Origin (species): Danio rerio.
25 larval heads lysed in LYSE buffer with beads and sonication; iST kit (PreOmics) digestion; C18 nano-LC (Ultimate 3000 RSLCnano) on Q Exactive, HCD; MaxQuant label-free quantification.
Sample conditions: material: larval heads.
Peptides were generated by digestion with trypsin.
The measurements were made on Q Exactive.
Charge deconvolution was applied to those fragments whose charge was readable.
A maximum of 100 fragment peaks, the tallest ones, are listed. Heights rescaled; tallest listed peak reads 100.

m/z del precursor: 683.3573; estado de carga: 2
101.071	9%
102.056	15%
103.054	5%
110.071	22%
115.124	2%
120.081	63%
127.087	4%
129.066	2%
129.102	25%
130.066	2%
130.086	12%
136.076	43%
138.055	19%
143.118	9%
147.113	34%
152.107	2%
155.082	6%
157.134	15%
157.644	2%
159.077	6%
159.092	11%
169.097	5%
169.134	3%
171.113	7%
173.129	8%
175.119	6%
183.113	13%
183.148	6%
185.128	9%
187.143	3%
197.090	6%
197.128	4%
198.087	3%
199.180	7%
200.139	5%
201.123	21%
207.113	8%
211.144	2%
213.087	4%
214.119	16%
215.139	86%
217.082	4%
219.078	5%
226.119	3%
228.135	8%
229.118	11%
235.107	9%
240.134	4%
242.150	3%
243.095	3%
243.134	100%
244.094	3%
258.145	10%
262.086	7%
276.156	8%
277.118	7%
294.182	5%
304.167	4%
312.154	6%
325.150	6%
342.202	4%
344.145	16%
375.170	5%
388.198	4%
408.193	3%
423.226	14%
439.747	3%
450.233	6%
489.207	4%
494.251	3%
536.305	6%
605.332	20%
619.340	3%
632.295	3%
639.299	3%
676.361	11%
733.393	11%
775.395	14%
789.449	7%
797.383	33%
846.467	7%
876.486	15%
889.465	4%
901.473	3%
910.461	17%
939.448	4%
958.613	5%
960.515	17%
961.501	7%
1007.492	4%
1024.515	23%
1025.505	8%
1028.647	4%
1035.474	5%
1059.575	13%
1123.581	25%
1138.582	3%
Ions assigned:
147.113 y1
276.156 y2
423.226 y3
536.305 y4
797.383 y6
910.461 y7
1024.515 y8
1123.581 y9
243.134 b2
342.202 b3
129.102 y1-H2O
130.086 y1-NH3
258.145 y2-H2O
619.340 y5-CH4SO
733.393 y6-CH4SO
846.467 y7-CH4SO
960.515 y8-CH4SO
1007.492 y8-NH3
1059.575 y9-CH4SO
215.139 a2
200.139 internal NL-CO
201.123 internal EV-CO
214.119 internal VN
228.135 internal NL
229.118 internal EV
262.086 internal NM(+15.99)
277.118 internal FE
375.170 internal LNM(+15.99)
408.193 internal M(+15.99)LF
102.056 Imm-E
120.081 Imm-F
Peptide call: LEVNLNM(+15.99)LFEK, 99%
Molecular formula: C61H100N14O19S
Calculated monoisotopic mass: 1364.7010 Da
Error: -0.7 ppm
Cleavages seen: 8 of 10
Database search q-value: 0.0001
Species: Danio rerio
Precursor neutral mass: 1364.700 Da
Order not fixed by the main ion series: L1-E2, N6-M7